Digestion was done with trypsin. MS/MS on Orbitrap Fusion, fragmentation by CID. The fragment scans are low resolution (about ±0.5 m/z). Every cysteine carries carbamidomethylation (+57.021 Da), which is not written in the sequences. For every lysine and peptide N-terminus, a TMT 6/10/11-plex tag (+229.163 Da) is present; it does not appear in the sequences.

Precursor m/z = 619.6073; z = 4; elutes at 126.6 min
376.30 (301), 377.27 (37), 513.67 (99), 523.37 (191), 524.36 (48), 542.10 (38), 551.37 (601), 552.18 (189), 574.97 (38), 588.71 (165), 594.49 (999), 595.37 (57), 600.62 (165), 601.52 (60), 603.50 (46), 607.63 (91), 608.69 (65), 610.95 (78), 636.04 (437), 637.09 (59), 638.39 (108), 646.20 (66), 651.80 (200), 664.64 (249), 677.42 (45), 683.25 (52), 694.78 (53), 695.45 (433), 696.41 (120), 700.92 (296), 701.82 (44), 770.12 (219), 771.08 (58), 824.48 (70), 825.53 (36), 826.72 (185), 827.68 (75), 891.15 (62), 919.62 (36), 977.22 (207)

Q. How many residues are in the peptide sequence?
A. Its length is 17 residues.

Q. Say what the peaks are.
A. 376.30 (y_1), 523.37 (y_2), 638.39 (y_3), 695.45 (y_4), 824.48 (y_5), 574.97 (y_8++), 603.50 (y_9++), 600.62 (b_7++), 636.04 (b_8++), 664.64 (b_9++), 770.12 (b_11++), 826.72 (b_12++), 891.15 (b_13++), 977.22 (b_15++), 677.42 (y_4-H2O), 594.49 (y_9-H2O++), 377.27 (y_1 isotope), 524.36 (y_2 isotope), 696.41 (y_4 isotope), 825.53 (y_5 isotope)

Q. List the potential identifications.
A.
1) VKGDLDIAGPNLEGDFK 0.99